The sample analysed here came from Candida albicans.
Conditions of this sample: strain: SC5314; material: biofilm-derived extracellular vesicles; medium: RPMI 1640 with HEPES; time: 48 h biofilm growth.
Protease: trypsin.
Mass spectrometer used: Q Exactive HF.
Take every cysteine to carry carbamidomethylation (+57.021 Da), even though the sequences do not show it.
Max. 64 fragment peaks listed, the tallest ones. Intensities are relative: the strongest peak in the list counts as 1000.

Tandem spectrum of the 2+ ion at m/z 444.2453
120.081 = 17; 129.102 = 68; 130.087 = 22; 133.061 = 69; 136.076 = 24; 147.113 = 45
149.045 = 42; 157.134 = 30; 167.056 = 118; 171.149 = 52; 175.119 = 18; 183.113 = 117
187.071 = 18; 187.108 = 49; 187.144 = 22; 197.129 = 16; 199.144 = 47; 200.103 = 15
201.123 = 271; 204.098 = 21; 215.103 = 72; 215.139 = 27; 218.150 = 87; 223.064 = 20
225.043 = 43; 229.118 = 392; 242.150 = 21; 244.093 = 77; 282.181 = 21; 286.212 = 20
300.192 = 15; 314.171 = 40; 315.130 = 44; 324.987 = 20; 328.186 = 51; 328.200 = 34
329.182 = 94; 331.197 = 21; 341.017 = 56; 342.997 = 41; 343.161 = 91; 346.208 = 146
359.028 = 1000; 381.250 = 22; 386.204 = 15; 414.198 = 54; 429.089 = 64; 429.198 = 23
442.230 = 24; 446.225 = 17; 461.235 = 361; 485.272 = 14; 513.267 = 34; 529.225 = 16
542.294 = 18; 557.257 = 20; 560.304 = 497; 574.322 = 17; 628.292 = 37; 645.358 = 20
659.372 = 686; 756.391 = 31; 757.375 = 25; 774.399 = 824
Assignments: y1 +K 147.113, y2 +A 218.150, y3 +Q 346.208, y4 +D 461.235, y5 +V 560.304, y6 +V 659.372, y7 +D 774.399, b2 +ID 229.118, b3 +V 328.186, y1-H2O 129.102, y1-NH3 130.087, y3-H2O 328.200, y3-NH3 329.182, y5-H2O 542.294, y7-H2O 756.391, y7-NH3 757.375, a2 201.123, a3 300.192, internal VV-CO 171.149, internal DV-CO 187.108, internal VV 199.144, internal QA 200.103, internal DV 215.103, internal DQ 244.093, internal DVV 314.171, internal DQA 315.130, internal VDQ 343.161, internal VDQA 414.198, internal DVVD 429.198, internal VVDQ 442.230
Assignment: IDVVDQAK, secure
Modified residues: none
Formula: C38H66N10O14
Intensity explained: 67%
Bond coverage: 7 of 7
Protein match: Enolase 1 (ENO1, P30575)
Location: 83-90
Measured neutral mass: 886.476 Da
Order taken from the database: none